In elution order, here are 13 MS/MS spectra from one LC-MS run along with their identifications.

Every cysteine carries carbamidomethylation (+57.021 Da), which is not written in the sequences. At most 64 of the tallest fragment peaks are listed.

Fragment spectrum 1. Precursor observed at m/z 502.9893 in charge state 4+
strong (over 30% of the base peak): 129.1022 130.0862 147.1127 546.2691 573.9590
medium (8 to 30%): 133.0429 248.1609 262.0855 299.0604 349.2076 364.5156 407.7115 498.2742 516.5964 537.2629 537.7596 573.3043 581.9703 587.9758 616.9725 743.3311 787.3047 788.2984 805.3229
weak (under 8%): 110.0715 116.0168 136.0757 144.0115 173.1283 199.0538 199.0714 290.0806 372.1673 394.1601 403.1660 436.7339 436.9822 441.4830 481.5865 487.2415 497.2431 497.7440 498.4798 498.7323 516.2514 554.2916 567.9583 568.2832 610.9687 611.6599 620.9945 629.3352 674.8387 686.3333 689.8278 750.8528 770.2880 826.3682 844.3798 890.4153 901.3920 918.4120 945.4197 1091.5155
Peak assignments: 546.2691: y10++ | 129.1022: y1-H2O+ | 573.9590: y17+++ | 147.1127: y1+ | 130.0862: y1-NH3+ | 805.3229: b8+ | 616.9725: y18+++ | 364.5156: y10+++ | 349.2076: y3+ | 788.2984: b8-NH3+ | 133.0429: a1+ | 262.0855: a2+ | 537.7596: y10-NH3++ | 248.1609: y2+ | 537.2629: y10-H2O++ | 497.7440: y9++ | 498.7323: precursor-NH3++++ | 674.8387: y13++ | 918.4120: b9+ | 394.1601: b8-H2O++ | 890.4153: a9+ | 403.1660: b8++ | 290.0806: b2+
Sequence: CEGRSAGSIPGERSTDTTK
Probability correct: 99%
Theoretical neutral mass: 2007.9280 Da; Precursor mass error: +0.1 ppm; Protein match: Transcription factor p65 (RELA, Q04206); Location: 38-56; Organism: Homo sapiens; Measured neutral mass: 2007.928 Da; Order taken from the database: G3-A6, G7-S8, G11-D16

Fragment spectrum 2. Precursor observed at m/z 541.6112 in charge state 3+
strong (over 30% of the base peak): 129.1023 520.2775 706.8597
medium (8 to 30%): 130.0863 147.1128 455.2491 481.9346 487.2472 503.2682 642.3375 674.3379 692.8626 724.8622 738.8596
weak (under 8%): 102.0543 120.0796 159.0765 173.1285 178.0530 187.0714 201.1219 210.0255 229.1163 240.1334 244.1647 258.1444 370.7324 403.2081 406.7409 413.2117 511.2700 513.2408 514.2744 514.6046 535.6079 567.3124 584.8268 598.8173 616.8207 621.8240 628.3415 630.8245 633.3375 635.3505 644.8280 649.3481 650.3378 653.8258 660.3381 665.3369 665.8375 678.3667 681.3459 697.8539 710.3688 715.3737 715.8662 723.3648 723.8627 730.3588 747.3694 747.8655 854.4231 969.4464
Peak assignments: 520.2775: precursor-CH4SO+++ | 129.1023: y1-H2O+ | 130.0863: y1-NH3+ | 147.1128: y1+ | 738.8596: b13++ | 503.2682: y13+++ | 674.3379: b12++ | 487.2472: b8++ | 535.6079: precursor-H2O+++ | 159.0765: a2+ | 187.0714: b2+ | 102.0543: E immonium | 258.1444: y2-H2O+ | 650.3378: y6+ | 665.8375: b12-H2O++ iso1 | 710.3688: y12-NH3++ | 665.3369: b12-H2O++ | 630.8245: b11++ | 653.8258: y11-NH3++
Sequence: DALVRM[+15.9949]RDLSSSEK
Probability correct: 90%
Theoretical neutral mass: 1621.8094 Da; Precursor mass error: +1.5 ppm; Protein match: Dynactin subunit 1 (DCTN1, Q14203); Location: 372-385; Organism: Homo sapiens; Measured neutral mass: 1621.812 Da; Order taken from the database: L3-D8, L9-S11

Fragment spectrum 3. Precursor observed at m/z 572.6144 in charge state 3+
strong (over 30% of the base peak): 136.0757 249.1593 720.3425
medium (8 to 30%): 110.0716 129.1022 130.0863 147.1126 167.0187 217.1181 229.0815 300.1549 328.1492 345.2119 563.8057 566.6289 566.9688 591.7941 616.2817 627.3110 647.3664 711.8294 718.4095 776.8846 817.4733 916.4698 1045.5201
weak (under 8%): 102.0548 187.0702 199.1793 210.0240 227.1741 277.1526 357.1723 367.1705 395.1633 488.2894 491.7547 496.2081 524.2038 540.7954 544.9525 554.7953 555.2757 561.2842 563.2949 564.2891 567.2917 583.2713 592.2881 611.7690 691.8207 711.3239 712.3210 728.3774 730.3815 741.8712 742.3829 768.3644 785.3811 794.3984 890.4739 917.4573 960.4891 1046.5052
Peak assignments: 136.0757: Y immonium | 720.3425: y12++ | 249.1593: a2+ | 129.1022: y1-H2O+ | 776.8846: y13++ | 110.0716: H immonium | 147.1126: y1+ | 591.7941: y9++ | 916.4698: y7+ | 627.3110: y10++ | 711.8294: y12-NH3++ | 130.0863: y1-NH3+ | 1045.5201: y8+ | 300.1549: internal LGE | 730.3815: y6+ | 277.1526: b2+ | 768.3644: y13-NH3++ | 583.2713: y9-NH3++ | 711.3239: y12-H2O++ | 187.0702: internal GE | 691.8207: y11++ | 102.0548: E immonium | 488.2894: y4+
Sequence: YLGEAHEWNQNRAK
Probability correct: 99%
Theoretical neutral mass: 1714.8176 Da; Precursor mass error: +2.2 ppm; Protein match: NEDD4-binding protein 2 (N4BP2, Q86UW6); Location: 488-501; Organism: Homo sapiens; Measured neutral mass: 1714.821 Da; Order taken from the database: N9-Q10, N11-A13

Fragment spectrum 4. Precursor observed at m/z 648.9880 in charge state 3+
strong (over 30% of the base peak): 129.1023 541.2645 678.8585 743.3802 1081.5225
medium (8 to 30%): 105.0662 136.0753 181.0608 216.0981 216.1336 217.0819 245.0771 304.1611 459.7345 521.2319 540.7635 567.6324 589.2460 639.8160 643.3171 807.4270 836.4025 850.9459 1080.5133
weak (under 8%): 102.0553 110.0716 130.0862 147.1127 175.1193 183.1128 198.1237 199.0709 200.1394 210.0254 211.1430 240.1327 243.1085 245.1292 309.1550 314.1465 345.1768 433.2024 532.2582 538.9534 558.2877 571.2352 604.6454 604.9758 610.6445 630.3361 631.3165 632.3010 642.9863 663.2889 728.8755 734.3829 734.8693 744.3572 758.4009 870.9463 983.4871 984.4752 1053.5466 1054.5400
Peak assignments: 678.8585: y11++ | 743.3802: y12++ | 459.7345: y7++ | 850.9459: y14++ | 216.1336: internal SK | 304.1611: y2+ | 807.4270: y13++ | 567.6324: y14+++ | 245.0771: b2+ | 217.0819: a2+ | 589.2460: b5+ | 643.3171: precursor-NH3+++ | 175.1193: y1+ | 734.3829: y12-H2O++ | 734.8693: y12-NH3++ | 345.1768: internal ESK | 642.9863: precursor-H2O+++ | 610.6445: y15+++ | 102.0553: E immonium | 211.1430: internal PI | 571.2352: b5-H2O+ | 433.2024: y3+ | 663.2889: y5+ | 198.1237: internal SK-H2O | 630.3361: y10++
Sequence: DESKEPIVEVRTEEER
Probability correct: 99%
Theoretical neutral mass: 1943.9436 Da; Precursor mass error: -0.7 ppm; Protein match: Neural cell adhesion molecule 1 (NCAM1, P13591); Location: 782-797; Organism: Homo sapiens; Measured neutral mass: 1943.942 Da; Order taken from the database: I7-E9, V10-R11, T12-E13

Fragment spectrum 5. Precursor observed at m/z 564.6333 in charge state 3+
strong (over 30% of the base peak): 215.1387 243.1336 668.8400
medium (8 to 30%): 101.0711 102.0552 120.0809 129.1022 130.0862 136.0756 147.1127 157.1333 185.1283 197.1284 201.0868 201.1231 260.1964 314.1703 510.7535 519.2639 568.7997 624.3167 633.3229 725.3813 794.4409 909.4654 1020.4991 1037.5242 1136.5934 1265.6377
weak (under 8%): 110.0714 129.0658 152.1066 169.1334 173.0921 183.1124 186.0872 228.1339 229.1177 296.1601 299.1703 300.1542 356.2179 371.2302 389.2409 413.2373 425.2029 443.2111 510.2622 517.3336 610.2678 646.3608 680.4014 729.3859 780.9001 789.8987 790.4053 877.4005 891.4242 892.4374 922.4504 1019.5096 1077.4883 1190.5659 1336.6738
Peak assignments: 215.1387: a2+ | 243.1336: b2+ | 668.8400: y11++ | 185.1283: internal LA | 129.1022: y1-H2O+ | 1037.5242: y8+ | 147.1127: y1+ | 314.1703: internal ELA | 909.4654: y7+ | 568.7997: y9++ | 725.3813: y12++ | 201.0868: internal AE | 260.1964: y2+ | 102.0552: E immonium | 157.1333: internal LA-CO | 1136.5934: y9+ | 130.0862: y1-NH3+ | 1020.4991: y8-NH3+ | 633.3229: y10++ | 624.3167: y10-H2O++ | 794.4409: y6+ | 136.0756: Y immonium | 519.2639: y8++ | 201.1231: internal EV-CO | 101.0711: Q immonium | 510.7535: y8-NH3++ | 1265.6377: y10+ | 173.0921: internal AE-CO | 356.2179: b3+ | 228.1339: internal VQ | 517.3336: y4+ | 389.2409: y3+ | 1019.5096: y8-H2O+ | 1336.6738: y11+ | 371.2302: y3-H2O+ | 680.4014: y5+ | 300.1542: internal AEV | 296.1601: internal ELA-H2O | 510.2622: y8-H2O++ | 790.4053: y13++ iso1 | 780.9001: y13-H2O++ | 892.4374: y7-NH3+ | 443.2111: internal ELAE | 229.1177: internal EV | 413.2373: internal LAEV | 789.8987: y13++
Sequence: LELAEVQDNYKELK
Probability correct: 99%
Theoretical neutral mass: 1690.8778 Da; Precursor mass error: +0.2 ppm; Protein match: Tax1-binding protein 1 (TAX1BP1, Q86VP1); Location: 578-591; Organism: Homo sapiens; Measured neutral mass: 1690.878 Da; Order taken from the database: none

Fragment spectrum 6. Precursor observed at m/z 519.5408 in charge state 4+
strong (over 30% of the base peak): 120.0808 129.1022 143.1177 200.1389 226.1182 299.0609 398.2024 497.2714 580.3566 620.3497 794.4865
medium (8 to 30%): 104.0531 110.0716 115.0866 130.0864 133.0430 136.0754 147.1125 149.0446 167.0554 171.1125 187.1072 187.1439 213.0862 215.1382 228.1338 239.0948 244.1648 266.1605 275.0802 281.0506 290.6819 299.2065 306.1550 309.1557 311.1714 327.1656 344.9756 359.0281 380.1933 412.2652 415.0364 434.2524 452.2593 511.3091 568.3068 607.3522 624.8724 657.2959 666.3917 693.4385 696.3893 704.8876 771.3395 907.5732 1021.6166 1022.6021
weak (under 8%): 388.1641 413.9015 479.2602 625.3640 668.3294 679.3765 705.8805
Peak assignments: 143.1177: a2+ | 580.3566: y5+ | 794.4865: y7+ | 497.2714: b5+ | 398.2024: internal PQTA | 129.1022: y1-H2O+ | 133.0430: C(cam) immonium | 693.4385: y6+ | 147.1125: y1+ | 171.1125: b2+ | 110.0716: H immonium | 1021.6166: y9+ | 309.1557: internal PQT-H2O | 434.2524: internal PAHK | 327.1656: internal PQT | 907.5732: y8+ | 290.6819: y5++ | 412.2652: y3+ | 130.0864: y1-NH3+ | 704.8876: y12++ | 511.3091: y9++ | 306.1550: internal PAH | 568.3068: b6+ | 624.8724: y11++ | 388.1641: internal CNL | 479.2602: b5-H2O+
Sequence: GLPQTAVCNLNITLPAHKK
Probability correct: 99%
Theoretical neutral mass: 2074.1357 Da; Precursor mass error: -0.8 ppm; Protein match: Ankyrin-3 (ANK3, Q12955); Location: 1423-1441; Organism: Homo sapiens; Measured neutral mass: 2074.134 Da; Order taken from the database: G1-L2, P3-T5, N9-L10, P15-A16, H17-K18

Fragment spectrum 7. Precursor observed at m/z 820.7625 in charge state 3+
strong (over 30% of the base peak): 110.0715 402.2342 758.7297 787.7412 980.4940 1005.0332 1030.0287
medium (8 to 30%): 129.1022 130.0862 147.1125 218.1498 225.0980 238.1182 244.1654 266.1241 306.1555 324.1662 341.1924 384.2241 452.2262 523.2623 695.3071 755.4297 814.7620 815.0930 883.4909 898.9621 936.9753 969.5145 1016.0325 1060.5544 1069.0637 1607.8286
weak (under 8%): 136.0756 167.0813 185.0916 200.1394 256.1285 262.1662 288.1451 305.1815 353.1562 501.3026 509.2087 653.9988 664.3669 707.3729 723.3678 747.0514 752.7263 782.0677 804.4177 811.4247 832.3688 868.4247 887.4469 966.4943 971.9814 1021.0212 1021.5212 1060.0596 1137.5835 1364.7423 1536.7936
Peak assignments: 402.2342: y4+ | 758.7297: y20+++ | 1005.0332: y18++ | 1030.0287: b18++ | 980.4940: b17++ | 110.0715: H immonium | 787.7412: y21+++ | 815.0930: precursor-NH3+++ | 1069.0637: y19++ | 324.1662: b3+ | 969.5145: y17++ | 883.4909: y15++ | 306.1555: b3-H2O+ | 452.2262: b4+ | 147.1125: y1+ | 898.9621: b16++ | 218.1498: y2+ | 266.1241: internal HQ | 129.1022: y1-H2O+ | 814.7620: precursor-H2O+++ | 523.2623: b5+ | 384.2241: y4-H2O+ | 130.0862: y1-NH3+ | 695.3071: b7+ | 225.0980: internal SH | 238.1182: internal PSA-H2O | 136.0756: Y immonium | 1060.0596: y19-H2O++ | 305.1815: y3+ | 256.1285: internal PSA | 1021.5212: b18-NH3++ | 353.1562: internal SHQ | 971.9814: b17-NH3++ | 664.3669: y6+ | 1536.7936: b14-H2O+ | 501.3026: y5+ | 1021.0212: b18-H2O++ | 1137.5835: y20++ | 185.0916: internal PS | 832.3688: b8+ | 200.1394: y2-H2O+ | 167.0813: internal PS-H2O
Sequence: VSHQAGDHWLIRGPLEYVPSAK
Probability correct: 99%
Theoretical neutral mass: 2459.2710 Da; Precursor mass error: -2.2 ppm; Protein match: Major vault protein (MVP, Q14764); Location: 349-370; Organism: Homo sapiens; Measured neutral mass: 2459.266 Da; Order taken from the database: G6-D7, W9-E16

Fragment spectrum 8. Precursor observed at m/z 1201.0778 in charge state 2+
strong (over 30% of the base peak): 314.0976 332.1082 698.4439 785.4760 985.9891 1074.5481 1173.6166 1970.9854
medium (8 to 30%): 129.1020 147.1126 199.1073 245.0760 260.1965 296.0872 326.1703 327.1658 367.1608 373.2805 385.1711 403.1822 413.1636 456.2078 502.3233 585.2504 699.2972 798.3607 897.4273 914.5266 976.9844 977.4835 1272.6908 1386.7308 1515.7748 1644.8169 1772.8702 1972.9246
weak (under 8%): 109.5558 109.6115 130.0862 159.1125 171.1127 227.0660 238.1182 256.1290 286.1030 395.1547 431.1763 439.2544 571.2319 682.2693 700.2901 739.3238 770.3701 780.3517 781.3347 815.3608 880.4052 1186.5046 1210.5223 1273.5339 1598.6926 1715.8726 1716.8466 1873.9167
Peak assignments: 985.9891: y18++ | 1173.6166: y10+ | 1074.5481: y9+ | 314.0976: b3-H2O+ | 332.1082: b3+ | 1970.9854: y18+ | 785.4760: y7+ | 698.4439: y6+ | 456.2078: internal PTGAE | 413.1636: b4-H2O+ | 1386.7308: y12+ | 585.2504: internal PTGAEE | 260.1965: y2+ | 1644.8169: y14+ | 977.4835: y18-NH3++ | 327.1658: internal PTGA | 1515.7748: y13+ | 1272.6908: y11+ | 502.3233: y4+ | 147.1126: y1+ | 914.5266: y8+ | 976.9844: y18-H2O++ | 373.2805: y3+ | 245.0760: b2+ | 326.1703: internal PVE | 1772.8702: y16+ | 403.1822: a4+ | 199.1073: internal PT | 129.1020: y1-H2O+ | 256.1290: internal PTG | 431.1763: b4+ | 439.2544: internal PVEI | 739.3238: b8-H2O+ | 130.0862: y1-NH3+ | 171.1127: internal PT-CO | 227.0660: b2-H2O+ | 1210.5223: b12-H2O+ | 1873.9167: y17+ | 238.1182: internal PTG-H2O
Sequence: EDSVPTGAEENVVCESPVEIIK
Probability correct: 99%
Theoretical neutral mass: 2400.1366 Da; Precursor mass error: +1.8 ppm; Protein match: Breast carcinoma-amplified sequence 1 (BCAS1, O75363); Location: 384-405; Organism: Homo sapiens; Measured neutral mass: 2400.141 Da; Order taken from the database: E1-D2, G7-A8, P17-V18

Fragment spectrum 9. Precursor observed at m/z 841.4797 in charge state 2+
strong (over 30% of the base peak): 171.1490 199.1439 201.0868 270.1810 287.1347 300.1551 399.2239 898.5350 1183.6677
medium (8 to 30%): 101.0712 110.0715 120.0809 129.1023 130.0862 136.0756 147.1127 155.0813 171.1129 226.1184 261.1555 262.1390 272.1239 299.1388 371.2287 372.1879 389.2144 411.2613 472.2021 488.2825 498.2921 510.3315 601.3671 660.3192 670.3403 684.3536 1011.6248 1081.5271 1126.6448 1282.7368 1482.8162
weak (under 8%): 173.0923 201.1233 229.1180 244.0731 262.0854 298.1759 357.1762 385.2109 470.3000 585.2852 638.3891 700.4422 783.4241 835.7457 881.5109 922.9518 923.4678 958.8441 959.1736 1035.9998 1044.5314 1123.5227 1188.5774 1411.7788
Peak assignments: 898.5350: y8+ | 399.2239: b4+ | 199.1439: b2+ | 1183.6677: y11+ | 171.1490: a2+ | 300.1551: internal VAE | 270.1810: b3+ | 201.0868: internal AE | 601.3671: y5+ | 488.2825: y4+ | 1282.7368: y12+ | 389.2144: y3+ | 129.1023: y1-H2O+ | 147.1127: y1+ | 372.1879: y3-NH3+ | 1011.6248: y9+ | 371.2287: a4+ | 411.2613: internal IPTV | 670.3403: b7+ | 498.2921: b5+ | 130.0862: y1-NH3+ | 1126.6448: y10+ | 261.1555: y2+ | 1482.8162: y14+ | 272.1239: internal VGD | 510.3315: internal PTVLV | 171.1129: internal VA | 101.0712: Q immonium | 470.3000: a5+ | 201.1233: internal TV | 173.0923: internal AE-CO | 229.1180: internal EV | 298.1759: internal PTV | 881.5109: y8-NH3+ | 638.3891: internal PTVLVQ | 357.1762: internal AEVG | 385.2109: internal VGDI | 783.4241: b8+ | 1411.7788: y13+
Sequence: VVAEVGDIPTVLVQNK picked at isotope +1
Probability correct: 90%
Theoretical neutral mass: 1679.9458 Da; Measured neutral mass: 1680.945 Da (M+1 peak); Order taken from the database: P9-V11

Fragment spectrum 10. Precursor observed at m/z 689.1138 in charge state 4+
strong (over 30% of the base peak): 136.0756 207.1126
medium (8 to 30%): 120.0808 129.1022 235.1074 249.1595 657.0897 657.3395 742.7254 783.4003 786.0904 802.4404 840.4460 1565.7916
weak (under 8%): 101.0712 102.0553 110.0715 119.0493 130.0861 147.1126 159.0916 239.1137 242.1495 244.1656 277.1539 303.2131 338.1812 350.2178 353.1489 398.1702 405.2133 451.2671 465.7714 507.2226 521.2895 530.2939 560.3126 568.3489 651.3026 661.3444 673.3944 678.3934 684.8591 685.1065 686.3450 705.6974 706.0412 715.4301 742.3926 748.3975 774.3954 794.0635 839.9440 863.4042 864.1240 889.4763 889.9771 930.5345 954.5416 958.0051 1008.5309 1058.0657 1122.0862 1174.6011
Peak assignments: 136.0756: Y immonium | 207.1126: a2+ | 235.1074: b2+ | 783.4003: y12++ | 840.4460: y20+++ | 129.1022: y1-H2O+ | 249.1595: internal YI-CO | 120.0808: F immonium | 786.0904: y19+++ | 1565.7916: y12+ | 802.4404: y6+ | 110.0715: H immonium | 530.2939: y8++ | 1008.5309: y16++ | 839.9440: y13++ | 405.2133: internal YIQ | 864.1240: y21+++ | 147.1126: y1+ | 338.1812: internal VTH | 398.1702: b3+ | 748.3975: y18+++ | 673.3944: y5+ | 958.0051: y15++ | 1058.0657: y17++ | 242.1495: internal IQ | 684.8591: precursor-NH3++++ | 889.9771: y14++ iso1 | 102.0553: E immonium | 661.3444: y10++ | 101.0712: Q immonium | 685.1065: precursor-NH3++++ iso1 | 277.1539: internal YI | 889.4763: y14++ | 130.0861: y1-NH3+ | 465.7714: y7++ | 303.2131: y2+ | 507.2226: internal PFFD | 451.2671: internal THVI | 521.2895: y8-H2O++ | 239.1137: internal TH | 560.3126: y4+ | 1174.6011: y9+ | 774.3954: y12-H2O++ | 930.5345: y7+ | 350.2178: internal HVI | 1122.0862: y18++
Sequence: YAYIQVTHVIPFFDEKELQERK
Probability correct: 99%
Theoretical neutral mass: 2752.4225 Da; Precursor mass error: +1.3 ppm; Protein match: Dedicator of cytokinesis protein 9 (DOCK9, Q9BZ29); Location: 1863-1884; Organism: Homo sapiens; Measured neutral mass: 2752.426 Da; Order taken from the database: P11-F12, Q19-E20

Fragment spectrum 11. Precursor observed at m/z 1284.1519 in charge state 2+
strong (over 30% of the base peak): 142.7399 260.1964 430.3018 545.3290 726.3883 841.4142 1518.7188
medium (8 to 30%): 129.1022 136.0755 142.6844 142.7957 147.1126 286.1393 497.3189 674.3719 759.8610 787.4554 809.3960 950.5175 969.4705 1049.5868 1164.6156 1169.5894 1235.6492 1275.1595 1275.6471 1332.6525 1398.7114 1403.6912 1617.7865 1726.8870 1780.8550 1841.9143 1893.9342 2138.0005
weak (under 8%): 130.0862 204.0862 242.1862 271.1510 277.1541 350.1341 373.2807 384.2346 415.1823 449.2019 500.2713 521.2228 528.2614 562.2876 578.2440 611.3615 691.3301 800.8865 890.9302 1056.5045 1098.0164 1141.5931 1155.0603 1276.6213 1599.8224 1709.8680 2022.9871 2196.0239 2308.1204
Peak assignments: 430.3018: y4+ | 841.4142: b8+ | 726.3883: b7+ | 260.1964: y2+ | 1518.7188: b14+ | 545.3290: y5+ | 1275.6471: precursor-NH3++ | 1049.5868: y9+ | 1169.5894: b11+ | 147.1126: y1+ | 674.3719: y6+ | 1617.7865: b15+ | 787.4554: y7+ | 950.5175: y8+ | 2138.0005: b19+ | 1332.6525: b12+ | 759.8610: b14++ | 1403.6912: b13+ | 1780.8550: b16+ | 129.1022: y1-H2O+ | 1726.8870: y15+ | 136.0755: Y immonium | 1235.6492: y11+ | 497.3189: b5+ | 809.3960: b15++ | 1398.7114: y12+ | 1164.6156: y10+ | 1841.9143: y16+ | 969.4705: b9+ | 286.1393: internal ADV | 1893.9342: b17+ | 1056.5045: b10+ | 130.0862: y1-NH3+ | 415.1823: internal LEDG | 373.2807: y3+ | 2022.9871: b18+ | 271.1510: b3+ | 611.3615: b6+ | 1141.5931: a11+ | 350.1341: internal YAD | 1098.0164: b20++ | 277.1541: internal LY | 2308.1204: b21+ | 890.9302: b16++ | 242.1862: y2-H2O+ | 521.2228: internal YLED | 1709.8680: y15-NH3+ | 449.2019: internal YADV | 800.8865: b15-NH3++ | 384.2346: b4+
Sequence: GGRIINDDQSLYADVYLEDGLIK
Probability correct: 99%
Theoretical neutral mass: 2566.2915 Da; Precursor mass error: -0.9 ppm; Protein match: Dihydropyrimidinase-related protein 1 (CRMP1, Q14194); Location: 21-43; Organism: Homo sapiens; Measured neutral mass: 2566.289 Da; Order taken from the database: G1-R3

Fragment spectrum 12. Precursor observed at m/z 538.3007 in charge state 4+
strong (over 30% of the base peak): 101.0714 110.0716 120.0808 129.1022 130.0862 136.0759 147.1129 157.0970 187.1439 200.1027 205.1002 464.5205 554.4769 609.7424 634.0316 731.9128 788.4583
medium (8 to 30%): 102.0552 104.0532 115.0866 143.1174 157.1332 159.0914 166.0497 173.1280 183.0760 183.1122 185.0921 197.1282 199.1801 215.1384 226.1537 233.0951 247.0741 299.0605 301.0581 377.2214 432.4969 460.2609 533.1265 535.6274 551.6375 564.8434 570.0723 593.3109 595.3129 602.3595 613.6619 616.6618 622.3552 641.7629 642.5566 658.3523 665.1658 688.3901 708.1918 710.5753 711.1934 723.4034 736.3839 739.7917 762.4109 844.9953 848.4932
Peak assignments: 129.1022: y1-H2O+ | 731.9128: y12++ | 205.1002: a2+ | 788.4583: y13++ | 101.0714: Q immonium | 147.1129: y1+ | 136.0759: Y immonium | 130.0862: y1-NH3+ | 104.0532: M immonium | 233.0951: b2+ | 844.9953: y14++ | 688.3901: y11++ | 377.2214: y3+ | 723.4034: y12-NH3++
Sequence: TMQTLLSLVRQYNPKMVK
Probability correct: 90%
Theoretical neutral mass: 2149.1752 Da; Precursor mass error: -0.7 ppm; Protein match: Hypoxanthine-guanine phosphoribosyltransferase (HPRT1, P00492); Location: 142-159; Organism: Homo sapiens; Measured neutral mass: 2149.174 Da; Order taken from the database: T1-M2, Q3-T4, L8-K15, M16-V17

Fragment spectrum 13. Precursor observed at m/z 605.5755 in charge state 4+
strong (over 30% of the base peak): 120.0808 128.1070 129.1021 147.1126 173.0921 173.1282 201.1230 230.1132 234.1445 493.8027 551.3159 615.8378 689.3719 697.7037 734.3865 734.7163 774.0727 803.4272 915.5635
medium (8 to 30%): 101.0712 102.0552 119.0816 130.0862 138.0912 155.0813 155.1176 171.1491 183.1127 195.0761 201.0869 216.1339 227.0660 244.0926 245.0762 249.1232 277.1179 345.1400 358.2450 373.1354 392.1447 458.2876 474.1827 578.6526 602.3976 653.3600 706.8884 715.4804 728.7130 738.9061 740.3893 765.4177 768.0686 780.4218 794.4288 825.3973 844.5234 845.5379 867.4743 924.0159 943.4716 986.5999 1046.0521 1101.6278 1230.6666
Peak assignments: 173.1282: a2+ | 120.0808: F immonium | 129.1021: y1-H2O+ | 201.1230: b2+ | 774.0727: y20+++ | 234.1445: y2+ | 689.3719: y12++ | 493.8027: y9++ | 551.3159: y10++ | 615.8378: y11++ | 147.1126: y1+ | 915.5635: y8+ | 697.7037: y18+++ | 803.4272: y14++ | 230.1132: internal TQ | 173.0921: internal AE-CO | 201.0869: internal AE | 740.3893: y19+++ | 844.5234: y7+ | 867.4743: y15++ | 715.4804: y6+ | 1101.6278: y10+ | 102.0552: E immonium | 130.0862: y1-NH3+ | 943.4716: b8+ | 738.9061: y13++ | 245.0762: internal DE | 358.2450: y6++ | 101.0712: Q immonium | 1046.0521: y18++ | 986.5999: y9+ | 183.1127: b2-H2O+ | 458.2876: y8++ | 277.1179: internal FE | 602.3976: y5+ | 392.1447: internal FED | 216.1339: y2-H2O+ | 244.0926: internal QD | 249.1232: internal FE-CO | 345.1400: internal TQD | 373.1354: internal QDE | 1230.6666: y11+ | 578.6526: y15+++ | 924.0159: y16++ | 474.1827: internal TQDE | 227.0660: internal DE-H2O | 794.4288: y14-H2O++
Sequence: VTQDELKEVFEDAAEIRLVSK
Probability correct: 99%
Theoretical neutral mass: 2418.2642 Da; Precursor mass error: +3.6 ppm; Protein match: Nucleolin (NCL, P19338); Location: 404-424; Organism: Homo sapiens; Measured neutral mass: 2418.273 Da; Order taken from the database: D4-E5, R17-V19

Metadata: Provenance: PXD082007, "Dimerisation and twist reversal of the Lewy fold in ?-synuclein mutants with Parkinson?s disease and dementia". The sample was sourced from Homo sapiens. Recorded for this sample: material: brain; extract: sarkosyl-insoluble fraction; clinical group: Parkinson's disease; method: label-free LC-MS/MS, Q Exactive Plus. Enzymatic digestion was performed using trypsin. Fragmentation was done with HCD.